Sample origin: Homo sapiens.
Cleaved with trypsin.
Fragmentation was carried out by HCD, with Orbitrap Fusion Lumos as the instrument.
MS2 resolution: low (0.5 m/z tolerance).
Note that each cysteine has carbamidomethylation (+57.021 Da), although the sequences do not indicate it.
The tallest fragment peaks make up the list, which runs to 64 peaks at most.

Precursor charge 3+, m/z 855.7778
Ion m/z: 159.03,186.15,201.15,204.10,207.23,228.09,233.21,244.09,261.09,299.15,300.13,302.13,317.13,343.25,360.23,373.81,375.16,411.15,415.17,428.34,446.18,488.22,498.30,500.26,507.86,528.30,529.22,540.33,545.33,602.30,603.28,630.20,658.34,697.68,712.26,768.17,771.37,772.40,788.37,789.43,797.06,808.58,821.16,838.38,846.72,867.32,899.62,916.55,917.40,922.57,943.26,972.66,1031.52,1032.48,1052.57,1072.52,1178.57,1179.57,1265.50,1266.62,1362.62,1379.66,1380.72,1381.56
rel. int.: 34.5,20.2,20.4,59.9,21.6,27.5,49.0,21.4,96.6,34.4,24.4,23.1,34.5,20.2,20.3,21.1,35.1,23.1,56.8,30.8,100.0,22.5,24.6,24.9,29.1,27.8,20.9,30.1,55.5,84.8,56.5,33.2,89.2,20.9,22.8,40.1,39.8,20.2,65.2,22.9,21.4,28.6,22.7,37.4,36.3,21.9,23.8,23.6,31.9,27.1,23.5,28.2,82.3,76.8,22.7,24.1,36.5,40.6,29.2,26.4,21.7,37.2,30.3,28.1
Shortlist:
#1 IFVQGIIWDINSFDQWGVELGK at M+1 90%
PTMs: none
Calculated monoisotopic mass: 2563.3111 Da
Protein match: Glucose-6-phosphate isomerase (GPI, P06744)
Protein positions: 498-519
Peak assignments: 159.03 imm(W) | 186.15 y2-H2O | 204.10 y2 | 233.21 a2 | 261.09 b2 | 299.15 y3-H2O | 302.13 y6++ | 317.13 y3 | 360.23 b3 | 446.18 y4 | 488.22 b4 | 528.30 y5-NH3 or b5-NH3 | 545.33 y5 | 602.30 y6 | 658.34 b6 | 771.37 b7 | 772.40 b7 M+1 | 788.37 y7 | 789.43 y7 M+1 | 916.55 y8 | 1031.52 y9 | 1072.52 b9 | 1178.57 y10 | 1265.50 y11 | 1266.62 y11 M+1 | 1362.62 y12-NH3 | 1379.66 y12 | 1380.72 y12 M+1